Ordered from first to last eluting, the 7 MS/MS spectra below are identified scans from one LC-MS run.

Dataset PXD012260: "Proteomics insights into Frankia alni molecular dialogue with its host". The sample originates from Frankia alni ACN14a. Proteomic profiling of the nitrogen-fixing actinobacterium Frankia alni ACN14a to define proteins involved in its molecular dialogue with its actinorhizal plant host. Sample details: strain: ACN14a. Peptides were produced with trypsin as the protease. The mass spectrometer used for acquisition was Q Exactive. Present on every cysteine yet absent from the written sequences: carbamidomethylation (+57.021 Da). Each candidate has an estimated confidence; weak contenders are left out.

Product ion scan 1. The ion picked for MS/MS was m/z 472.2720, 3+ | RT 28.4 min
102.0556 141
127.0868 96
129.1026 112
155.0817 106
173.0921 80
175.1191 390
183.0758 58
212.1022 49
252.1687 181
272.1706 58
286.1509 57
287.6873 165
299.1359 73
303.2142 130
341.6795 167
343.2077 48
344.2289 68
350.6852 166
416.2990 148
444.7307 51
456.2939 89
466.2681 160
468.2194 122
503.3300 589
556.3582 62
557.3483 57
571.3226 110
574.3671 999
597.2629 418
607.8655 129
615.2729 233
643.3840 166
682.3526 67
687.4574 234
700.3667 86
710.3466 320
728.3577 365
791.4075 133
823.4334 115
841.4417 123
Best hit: EAEREILASIKR 0.99
Chemical formula: C60H107N19O20 | Error: +0.1 ppm | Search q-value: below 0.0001 | From protein: Inorganic pyrophosphatase (ppa, Q0RBH9)
Annotated peaks:
102.0556 141 a1
127.0868 96 n/a
129.1026 112 n/a
155.0817 106 n/a
173.0921 80 a2
175.1191 390 y1
183.0758 58 b2-H2O
212.1022 49 n/a
252.1687 181 y4^2
272.1706 58 n/a
286.1509 57 int. ER
287.6873 165 y5^2
299.1359 73 b5-H2O^2
303.2142 130 y2
341.6795 167 n/a
343.2077 48 n/a
344.2289 68 y6^2
350.6852 166 n/a
416.2990 148 y3
444.7307 51 n/a
456.2939 89 n/a
466.2681 160 prec-H2O^3
468.2194 122 b4-H2O
503.3300 589 y4
556.3582 62 y5-H2O
557.3483 57 n/a
571.3226 110 n/a
574.3671 999 y5
597.2629 418 b5-H2O
607.8655 129 y10^2
615.2729 233 b5
643.3840 166 y11^2
682.3526 67 n/a
687.4574 234 y6
700.3667 86 a6
710.3466 320 b6-H2O
728.3577 365 b6
791.4075 133 n/a
823.4334 115 b7-H2O
841.4417 123 b7

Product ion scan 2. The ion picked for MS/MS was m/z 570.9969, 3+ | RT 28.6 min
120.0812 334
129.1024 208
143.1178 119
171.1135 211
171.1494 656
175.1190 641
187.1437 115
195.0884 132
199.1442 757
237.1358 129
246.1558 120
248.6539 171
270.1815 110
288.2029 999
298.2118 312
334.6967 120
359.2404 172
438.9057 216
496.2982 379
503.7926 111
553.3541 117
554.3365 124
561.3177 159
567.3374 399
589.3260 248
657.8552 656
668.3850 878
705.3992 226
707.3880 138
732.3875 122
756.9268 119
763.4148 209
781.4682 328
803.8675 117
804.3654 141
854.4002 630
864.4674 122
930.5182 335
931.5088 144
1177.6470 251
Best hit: VVVVHGGGPQITAHLAR 0.99
Chemical formula: C76H127N25O20 | Error: -0.0 ppm | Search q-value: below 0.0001 | From protein: Acetylglutamate kinase (argB, Q0RFA8)
Annotated peaks:
120.0812 334 n/a
129.1024 208 n/a
143.1178 119 n/a
171.1135 211 n/a
171.1494 656 a2
175.1190 641 y1
187.1437 115 n/a
195.0884 132 int. HG
199.1442 757 b2
237.1358 129 int. VH
246.1558 120 y2
248.6539 171 y4^2
270.1815 110 n/a
288.2029 999 n/a
298.2118 312 b3
334.6967 120 y6^2
359.2404 172 y3
438.9057 216 n/a
496.2982 379 y4
503.7926 111 y9^2
553.3541 117 n/a
554.3365 124 n/a
561.3177 159 n/a
567.3374 399 y5
589.3260 248 y12^2
657.8552 656 y13^2
668.3850 878 y6
705.3992 226 b8
707.3880 138 y14^2
732.3875 122 n/a
756.9268 119 y15^2
763.4148 209 n/a
781.4682 328 y7
803.8675 117 n/a
804.3654 141 n/a
854.4002 630 n/a
864.4674 122 n/a
930.5182 335 b10
931.5088 144 n/a
1177.6470 251 y12

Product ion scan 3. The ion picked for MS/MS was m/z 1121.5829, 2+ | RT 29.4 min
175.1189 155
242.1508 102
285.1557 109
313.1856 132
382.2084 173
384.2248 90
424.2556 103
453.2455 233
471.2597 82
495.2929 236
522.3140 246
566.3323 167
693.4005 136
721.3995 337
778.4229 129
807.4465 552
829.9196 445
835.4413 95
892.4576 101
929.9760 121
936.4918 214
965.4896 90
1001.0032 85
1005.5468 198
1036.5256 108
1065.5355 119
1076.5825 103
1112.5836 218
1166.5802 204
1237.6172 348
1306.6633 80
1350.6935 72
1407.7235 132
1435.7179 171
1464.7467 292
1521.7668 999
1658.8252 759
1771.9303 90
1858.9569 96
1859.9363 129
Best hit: VAAAASIHGGGIATEEPTSPHLR 0.99
Chemical formula: C96H156N30O32 | Error: +0.5 ppm | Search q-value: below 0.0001 | From protein: Carboxymethylenebutenolidase (FRAAL0697, Q0RST8)
Annotated peaks:
175.1189 155 y1
242.1508 102 b3
285.1557 109 int. AAAA
313.1856 132 b4
382.2084 173 n/a
384.2248 90 b5
424.2556 103 n/a
453.2455 233 b6-H2O
471.2597 82 b6
495.2929 236 n/a
522.3140 246 y4
566.3323 167 b7-H2O
693.4005 136 a8
721.3995 337 b8
778.4229 129 b9
807.4465 552 y7
829.9196 445 y16^2
835.4413 95 b10
892.4576 101 b11
929.9760 121 y18^2
936.4918 214 y8
965.4896 90 y19^2
1001.0032 85 y20^2
1005.5468 198 b12
1036.5256 108 y21^2
1065.5355 119 y9
1076.5825 103 b13
1112.5836 218 prec-H2O^2
1166.5802 204 y10
1237.6172 348 y11
1306.6633 80 b15
1350.6935 72 y12
1407.7235 132 y13
1435.7179 171 b16
1464.7467 292 y14
1521.7668 999 y15
1658.8252 759 y16
1771.9303 90 y17
1858.9569 96 y18
1859.9363 129 n/a

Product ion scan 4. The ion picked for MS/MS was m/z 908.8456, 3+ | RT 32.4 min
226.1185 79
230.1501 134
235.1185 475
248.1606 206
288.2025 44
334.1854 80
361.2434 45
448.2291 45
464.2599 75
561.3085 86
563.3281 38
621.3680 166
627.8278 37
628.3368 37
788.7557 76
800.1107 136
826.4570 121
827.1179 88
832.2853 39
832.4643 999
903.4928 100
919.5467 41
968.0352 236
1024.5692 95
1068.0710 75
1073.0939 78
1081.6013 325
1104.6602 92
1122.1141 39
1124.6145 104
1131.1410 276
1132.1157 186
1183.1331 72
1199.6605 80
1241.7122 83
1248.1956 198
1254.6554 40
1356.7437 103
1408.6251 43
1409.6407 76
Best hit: TKPHVNIGTIGHIDHGKTTLTAAITK 0.99
Chemical formula: C120H202N36O36 | Error: +2.5 ppm | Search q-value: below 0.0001 | From protein: Elongation factor Tu (tuf, Q0RRS3)
Annotated peaks:
226.1185 79 n/a
230.1501 134 b2
235.1185 475 int. PH
248.1606 206 y2
288.2025 44 n/a
334.1854 80 int. PHV
361.2434 45 y3
448.2291 45 int. PHVN
464.2599 75 b4
561.3085 86 n/a
563.3281 38 b5
621.3680 166 y12^2
627.8278 37 n/a
628.3368 37 n/a
788.7557 76 n/a
800.1107 136 y23^3
826.4570 121 n/a
827.1179 88 n/a
832.2853 39 n/a
832.4643 999 y16^2
903.4928 100 b17^2
919.5467 41 y9
968.0352 236 y19^2
1024.5692 95 y20^2
1068.0710 75 n/a
1073.0939 78 y21-NH3^2
1081.6013 325 y21^2
1104.6602 92 y11
1122.1141 39 y22-H2O^2
1124.6145 104 n/a
1131.1410 276 y22^2
1132.1157 186 n/a
1183.1331 72 n/a
1199.6605 80 y23^2
1241.7122 83 y12
1248.1956 198 y24^2
1254.6554 40 n/a
1356.7437 103 y13
1408.6251 43 n/a
1409.6407 76 n/a

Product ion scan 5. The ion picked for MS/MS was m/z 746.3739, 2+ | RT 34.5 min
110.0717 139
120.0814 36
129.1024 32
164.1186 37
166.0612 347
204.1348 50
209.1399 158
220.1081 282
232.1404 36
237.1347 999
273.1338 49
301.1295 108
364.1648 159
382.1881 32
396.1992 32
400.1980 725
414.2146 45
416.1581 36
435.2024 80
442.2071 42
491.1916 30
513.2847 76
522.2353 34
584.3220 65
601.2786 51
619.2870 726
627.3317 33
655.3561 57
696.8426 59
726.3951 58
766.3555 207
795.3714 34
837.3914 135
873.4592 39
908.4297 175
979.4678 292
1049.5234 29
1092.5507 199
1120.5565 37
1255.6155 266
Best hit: VHYIAAAFPSACGK 0.99
Chemical formula: C68H102N18O18S | Error: -0.5 ppm | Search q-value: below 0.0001 | From protein: Phosphoenolpyruvate carboxykinase [GTP] (pckG, Q0RCJ7)
Annotated peaks:
110.0717 139 immonium H
120.0814 36 immonium F
129.1024 32 y1-H2O
164.1186 37 n/a
166.0612 347 n/a
204.1348 50 y2
209.1399 158 a2
220.1081 282 n/a
232.1404 36 n/a
237.1347 999 b2
273.1338 49 int. HY-CO
301.1295 108 int. HY
364.1648 159 y3
382.1881 32 b3-H2O
396.1992 32 n/a
400.1980 725 b3
414.2146 45 int. HYI
416.1581 36 int. PSAC
435.2024 80 y4
442.2071 42 n/a
491.1916 30 n/a
513.2847 76 b4
522.2353 34 y5
584.3220 65 b5
601.2786 51 y6-H2O
619.2870 726 y6
627.3317 33 n/a
655.3561 57 b6
696.8426 59 y13^2
726.3951 58 b7
766.3555 207 y7
795.3714 34 n/a
837.3914 135 y8
873.4592 39 b8
908.4297 175 y9
979.4678 292 y10
1049.5234 29 n/a
1092.5507 199 y11
1120.5565 37 n/a
1255.6155 266 y12

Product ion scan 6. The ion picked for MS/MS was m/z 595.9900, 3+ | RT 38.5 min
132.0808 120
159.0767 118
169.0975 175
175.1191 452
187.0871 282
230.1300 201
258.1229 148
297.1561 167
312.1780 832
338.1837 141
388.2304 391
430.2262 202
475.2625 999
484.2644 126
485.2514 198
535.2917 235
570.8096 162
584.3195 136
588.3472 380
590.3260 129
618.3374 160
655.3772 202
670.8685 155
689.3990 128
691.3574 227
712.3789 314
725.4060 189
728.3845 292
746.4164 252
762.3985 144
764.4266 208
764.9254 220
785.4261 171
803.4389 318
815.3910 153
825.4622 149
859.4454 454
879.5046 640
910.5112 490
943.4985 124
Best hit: VTHFVAGIGTGGTISGVGR 0.99
Chemical formula: C78H128N24O24 | Error: -2.9 ppm | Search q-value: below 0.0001 | From protein: Cystathionine beta-synthase (cysM, Q0RSK9)
Annotated peaks:
132.0808 120 n/a
159.0767 118 int. GT
169.0975 175 n/a
175.1191 452 y1
187.0871 282 n/a
230.1300 201 n/a
258.1229 148 n/a
297.1561 167 n/a
312.1780 832 n/a
338.1837 141 b3
388.2304 391 y4
430.2262 202 n/a
475.2625 999 y5
484.2644 126 n/a
485.2514 198 b4
535.2917 235 n/a
570.8096 162 n/a
584.3195 136 b5
588.3472 380 y6
590.3260 129 n/a
618.3374 160 n/a
655.3772 202 n/a
670.8685 155 n/a
689.3990 128 y7
691.3574 227 n/a
712.3789 314 b7
725.4060 189 n/a
728.3845 292 b16^2
746.4164 252 y8
762.3985 144 n/a
764.4266 208 n/a
764.9254 220 n/a
785.4261 171 y9-H2O
803.4389 318 y9
815.3910 153 n/a
825.4622 149 b8
859.4454 454 n/a
879.5046 640 n/a
910.5112 490 n/a
943.4985 124 y11-H2O

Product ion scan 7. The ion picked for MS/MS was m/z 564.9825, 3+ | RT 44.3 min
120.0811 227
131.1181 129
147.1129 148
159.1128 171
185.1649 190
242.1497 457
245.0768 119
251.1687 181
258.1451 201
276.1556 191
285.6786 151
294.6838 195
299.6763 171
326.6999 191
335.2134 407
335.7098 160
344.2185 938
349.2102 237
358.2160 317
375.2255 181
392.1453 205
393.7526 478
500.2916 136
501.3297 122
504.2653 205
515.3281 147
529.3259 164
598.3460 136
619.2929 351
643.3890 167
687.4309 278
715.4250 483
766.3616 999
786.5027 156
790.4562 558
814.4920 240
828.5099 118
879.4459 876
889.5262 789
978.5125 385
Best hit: RKPFSVVLFDEVEK 0.99
Chemical formula: C79H125N19O22 | Error: +0.6 ppm | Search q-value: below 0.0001 | From protein: ATP-dependent protease, Hsp 100, part of multi-chaperone system with DnaK, DnaJ, and GrpE (clpB, Q0RB85)
Annotated peaks:
120.0811 227 immonium F
131.1181 129 n/a
147.1129 148 y1
159.1128 171 n/a
185.1649 190 n/a
242.1497 457 n/a
245.0768 119 int. DE
251.1687 181 n/a
258.1451 201 y2-H2O
276.1556 191 y2
285.6786 151 n/a
294.6838 195 n/a
299.6763 171 b5-H2O^2
326.6999 191 n/a
335.2134 407 n/a
335.7098 160 n/a
344.2185 938 n/a
349.2102 237 b6-H2O^2
358.2160 317 b6^2
375.2255 181 y3
392.1453 205 int. FDE
393.7526 478 n/a
500.2916 136 n/a
501.3297 122 a4
504.2653 205 y4
515.3281 147 n/a
529.3259 164 b4
598.3460 136 b5-H2O
619.2929 351 y5
643.3890 167 n/a
687.4309 278 a6
715.4250 483 b6
766.3616 999 y6
786.5027 156 a7
790.4562 558 n/a
814.4920 240 b7
828.5099 118 n/a
879.4459 876 y7
889.5262 789 n/a
978.5125 385 y8
Likely also present: IQVFQGAVIR [z=2] - b2 242.1497, y5 515.3281, y6 643.3890, y7 790.4562, y8 889.5262